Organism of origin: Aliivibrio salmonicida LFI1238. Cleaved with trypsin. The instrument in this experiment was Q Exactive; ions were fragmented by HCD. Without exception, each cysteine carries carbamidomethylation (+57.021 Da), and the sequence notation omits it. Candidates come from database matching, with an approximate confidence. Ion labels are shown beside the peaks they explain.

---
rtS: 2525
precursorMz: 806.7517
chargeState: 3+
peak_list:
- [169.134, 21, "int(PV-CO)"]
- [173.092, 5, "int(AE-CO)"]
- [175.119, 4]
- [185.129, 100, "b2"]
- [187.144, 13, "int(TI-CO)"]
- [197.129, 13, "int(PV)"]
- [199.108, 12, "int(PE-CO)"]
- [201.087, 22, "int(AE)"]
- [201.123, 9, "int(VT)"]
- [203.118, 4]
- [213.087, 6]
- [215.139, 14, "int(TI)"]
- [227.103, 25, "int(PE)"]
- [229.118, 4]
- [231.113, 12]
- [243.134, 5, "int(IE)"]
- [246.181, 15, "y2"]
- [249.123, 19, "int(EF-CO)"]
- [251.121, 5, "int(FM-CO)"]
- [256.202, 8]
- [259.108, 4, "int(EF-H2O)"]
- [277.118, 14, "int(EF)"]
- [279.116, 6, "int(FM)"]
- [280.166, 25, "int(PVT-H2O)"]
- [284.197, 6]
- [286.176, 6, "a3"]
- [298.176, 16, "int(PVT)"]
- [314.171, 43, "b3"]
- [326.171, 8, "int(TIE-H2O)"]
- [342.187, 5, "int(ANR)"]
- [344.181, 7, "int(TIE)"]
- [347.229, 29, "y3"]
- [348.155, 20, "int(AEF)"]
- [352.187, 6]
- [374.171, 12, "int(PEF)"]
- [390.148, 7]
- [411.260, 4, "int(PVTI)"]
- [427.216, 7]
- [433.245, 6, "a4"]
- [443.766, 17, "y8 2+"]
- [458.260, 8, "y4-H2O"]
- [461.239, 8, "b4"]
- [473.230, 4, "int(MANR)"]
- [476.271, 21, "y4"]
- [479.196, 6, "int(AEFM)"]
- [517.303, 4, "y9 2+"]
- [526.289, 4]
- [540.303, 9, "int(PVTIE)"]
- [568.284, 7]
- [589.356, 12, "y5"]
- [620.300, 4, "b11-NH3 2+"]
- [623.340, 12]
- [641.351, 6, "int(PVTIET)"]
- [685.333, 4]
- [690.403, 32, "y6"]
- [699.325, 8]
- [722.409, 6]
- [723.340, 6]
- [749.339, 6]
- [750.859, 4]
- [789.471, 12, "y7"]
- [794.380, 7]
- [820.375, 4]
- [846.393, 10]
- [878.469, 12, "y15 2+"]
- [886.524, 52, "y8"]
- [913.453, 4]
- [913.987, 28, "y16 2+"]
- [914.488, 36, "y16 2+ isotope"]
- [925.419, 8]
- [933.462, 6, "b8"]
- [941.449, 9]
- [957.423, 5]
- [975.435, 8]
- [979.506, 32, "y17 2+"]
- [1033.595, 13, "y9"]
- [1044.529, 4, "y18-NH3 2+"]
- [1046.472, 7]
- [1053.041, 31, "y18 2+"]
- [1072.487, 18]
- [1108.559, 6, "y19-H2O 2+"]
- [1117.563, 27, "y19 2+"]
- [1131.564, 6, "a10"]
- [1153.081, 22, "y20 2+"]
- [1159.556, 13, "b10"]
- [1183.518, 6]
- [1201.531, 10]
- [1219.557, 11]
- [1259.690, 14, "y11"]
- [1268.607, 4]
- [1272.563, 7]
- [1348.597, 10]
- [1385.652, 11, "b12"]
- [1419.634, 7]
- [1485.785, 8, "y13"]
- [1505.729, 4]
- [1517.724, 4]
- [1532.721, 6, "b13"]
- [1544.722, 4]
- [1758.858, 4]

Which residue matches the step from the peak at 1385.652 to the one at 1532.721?
The separation is 147.069, consistent with phenylalanine (F) at residue mass 147.068.

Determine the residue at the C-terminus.
Lysine, K.

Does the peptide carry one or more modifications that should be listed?
No modifications to list.

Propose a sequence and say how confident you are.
{"IAEFMANRPEPEFPVTIETVK": "99%"}

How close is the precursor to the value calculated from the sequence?
The calculated value is m/z 806.7506, and the resulting error is +1.3 ppm.

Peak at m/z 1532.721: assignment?
The peak at m/z 1532.721 comes from b13, that is, the first 13 residues (IAEFMANRPEPEF), charge 1+.

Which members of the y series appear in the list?
y2, y3, y4, y5, y6, y7, y8, y9, y11, y13, y15, y16, y17, y18, y19 and y20.